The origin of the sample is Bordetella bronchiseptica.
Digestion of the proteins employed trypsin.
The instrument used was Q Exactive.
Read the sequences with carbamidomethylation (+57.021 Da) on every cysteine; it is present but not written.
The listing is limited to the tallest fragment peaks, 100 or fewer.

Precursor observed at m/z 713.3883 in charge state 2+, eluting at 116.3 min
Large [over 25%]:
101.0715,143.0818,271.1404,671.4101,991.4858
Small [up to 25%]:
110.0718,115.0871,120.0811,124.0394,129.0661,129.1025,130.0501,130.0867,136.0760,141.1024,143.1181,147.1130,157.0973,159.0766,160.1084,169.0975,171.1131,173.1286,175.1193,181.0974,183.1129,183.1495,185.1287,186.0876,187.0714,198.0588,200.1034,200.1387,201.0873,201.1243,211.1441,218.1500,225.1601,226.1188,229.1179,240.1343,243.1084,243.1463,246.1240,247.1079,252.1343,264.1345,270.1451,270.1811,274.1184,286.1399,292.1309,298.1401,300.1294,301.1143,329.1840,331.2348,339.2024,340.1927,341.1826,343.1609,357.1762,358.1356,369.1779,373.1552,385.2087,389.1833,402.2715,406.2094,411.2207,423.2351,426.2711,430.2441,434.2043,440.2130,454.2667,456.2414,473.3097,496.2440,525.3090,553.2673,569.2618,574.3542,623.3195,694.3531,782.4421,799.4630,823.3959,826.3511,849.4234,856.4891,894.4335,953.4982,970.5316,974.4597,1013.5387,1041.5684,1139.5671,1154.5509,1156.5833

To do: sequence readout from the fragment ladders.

A precursor at m/z 713.3883 with charge 2+ means a neutral mass of 1424.762 Da.

The y ladder begins at 19.018 (water plus a proton) and is read from the C-terminus:
y1 147.1130: +128.0952 = K
y2 218.1500: +71.0370 = A
y3 331.2348: +113.0848 = L/I
y4 402.2715: +71.0367 = A
y5 473.3097: +71.0382 = A
y6 574.3542: +101.0445 = T
y7 671.4101: +97.0559 = P
y8 799.4630: +128.0529 = Q
y9 856.4891: +57.0261 = G
y10 970.5316: +114.0425 = N
y11 1041.5684: +71.0368 = A
The gap from the last y ion to the whole peptide (MH+) is 384.20, which corresponds to a stretch that the mass alone does not identify

b-ion ladder, read starting at the N-terminus, from a single proton (1.007):
b? 157.0973: +156.0900 = possibly R, or G + V
b? 270.1811: +113.0838 = L/I
b? 385.2087: +115.0276 = D
b? 456.2414: +71.0327 = A

Combined: (156.0900 Da)LDANGQPTAALAK. These steps give only the mass of each gap. Any L could be I.

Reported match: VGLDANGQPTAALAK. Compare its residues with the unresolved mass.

Gap 156.0900 -> VG (156.090)
Its calculated mass is 1424.762 Da, and the precursor gives 1424.762.

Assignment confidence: 99%
Fragment matches:
101.0715	Imm-Q
129.1025	a_2
130.0867	y_1-NH3
147.1130	y_1
157.0973	b_2
200.1387	y_2-H2O
201.1243	y_2-NH3
218.1500	y_2
243.1084	int ANG
252.1343	int PTA-H2O
270.1451	int PTA
270.1811	b_3
286.1399	int GLD
300.1294	int NGQ
301.1143	int DAN
331.2348	y_3
341.1826	int PTAA
357.1762	int GLDA
358.1356	int DANG
385.2087	b_4
402.2715	y_4
454.2667	int PTAAL
456.2414	b_5
473.3097	y_5
553.2673	b_6-NH3
574.3542	y_6
671.4101	y_7
782.4421	y_8-NH3
799.4630	y_8
856.4891	y_9
953.4982	y_10-NH3
970.5316	y_10
1041.5684	y_11
1139.5671	y_12-NH3